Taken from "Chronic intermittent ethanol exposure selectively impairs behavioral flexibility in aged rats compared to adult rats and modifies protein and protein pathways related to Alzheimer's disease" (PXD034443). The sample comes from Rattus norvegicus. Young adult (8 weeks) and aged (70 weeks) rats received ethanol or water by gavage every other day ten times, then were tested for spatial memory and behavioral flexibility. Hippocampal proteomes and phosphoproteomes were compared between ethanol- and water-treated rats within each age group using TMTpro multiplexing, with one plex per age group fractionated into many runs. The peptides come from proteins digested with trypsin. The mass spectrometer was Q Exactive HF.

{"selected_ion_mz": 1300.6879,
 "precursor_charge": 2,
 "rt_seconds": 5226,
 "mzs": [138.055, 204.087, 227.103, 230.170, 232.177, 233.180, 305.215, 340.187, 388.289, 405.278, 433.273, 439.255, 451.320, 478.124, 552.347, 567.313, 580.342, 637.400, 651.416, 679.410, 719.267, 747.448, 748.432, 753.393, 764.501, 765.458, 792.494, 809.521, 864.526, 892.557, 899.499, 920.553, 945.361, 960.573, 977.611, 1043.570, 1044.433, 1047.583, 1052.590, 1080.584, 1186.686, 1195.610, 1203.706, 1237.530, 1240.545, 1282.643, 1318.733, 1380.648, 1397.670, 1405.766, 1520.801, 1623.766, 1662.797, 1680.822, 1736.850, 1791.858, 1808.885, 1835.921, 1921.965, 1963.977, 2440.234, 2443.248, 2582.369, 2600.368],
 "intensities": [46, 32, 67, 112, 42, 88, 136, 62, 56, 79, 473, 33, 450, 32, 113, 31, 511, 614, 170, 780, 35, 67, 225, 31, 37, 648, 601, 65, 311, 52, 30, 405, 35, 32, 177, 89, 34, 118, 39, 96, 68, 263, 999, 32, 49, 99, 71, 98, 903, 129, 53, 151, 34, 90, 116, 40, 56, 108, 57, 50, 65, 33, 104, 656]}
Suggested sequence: [+304.2071]-QFVLQC[+57.0215]DSDPELVQWK[+304.2071]
Confidence: 99%
Other possibilities: -
Modifications: a TMTpro tag on the N-terminus, carbamidomethylation on C6 and a TMTpro tag on K16; Matched intensity: 90%
Fragment annotation: 1203.706 = y7; 1397.670 = b9; 679.410 = b3; 2600.368 = prec; 765.458 = y3; 637.400 = y2; 792.494 = b4; 580.342 = b2; 433.273 = b1; 451.320 = y1; 920.553 = b5; 864.526 = y4; 1195.610 = b7; 748.432 = y3-NH3; 977.611 = y5; 651.416 = a3; 1623.766 = b11; 305.215 = whole tag; 1405.766 = y9; 1736.850 = b12; 552.347 = a2; 1835.921 = b13; 1282.643 = b8; 1380.648 = b9-NH3; 1080.584 = b6; 1680.822 = y11; 405.278 = a1; 1318.733 = y8; 1186.686 = y7-NH3; 227.103 = internal PE; 747.448 = y3-H2O; 340.187 = internal PEL; 1921.965 = y13; 1808.885 = y12; 1520.801 = y10; 892.557 = a5; 1963.977 = b14; 1791.858 = y12-NH3; 1052.590 = a6; 764.501 = a4; 439.255 = internal PELV; 478.124 = internal C[+57.0215]DSD; 567.313 = internal PELVQ; 753.393 = internal PELVQW